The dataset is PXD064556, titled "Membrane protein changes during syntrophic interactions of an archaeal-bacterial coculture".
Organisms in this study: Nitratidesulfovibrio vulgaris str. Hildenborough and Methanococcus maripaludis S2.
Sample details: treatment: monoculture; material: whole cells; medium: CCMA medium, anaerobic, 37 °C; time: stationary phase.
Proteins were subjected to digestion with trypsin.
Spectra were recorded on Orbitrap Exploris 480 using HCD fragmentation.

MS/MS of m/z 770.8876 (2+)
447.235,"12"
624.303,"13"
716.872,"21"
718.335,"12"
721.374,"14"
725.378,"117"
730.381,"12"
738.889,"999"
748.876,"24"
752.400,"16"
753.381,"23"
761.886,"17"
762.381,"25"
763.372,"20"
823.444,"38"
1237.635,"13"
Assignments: 624.303 = b11-H2O++; 718.335 = b6; 738.889 = p-CH4SO++; 761.886 = p-H2O++; 762.381 = p-NH3++; 823.444 = y7; 1237.635 = y11
Candidate peptides:
  M(ox)RGQQTPPQQPTR (0.60)
Neutral mass: 1539.761 Da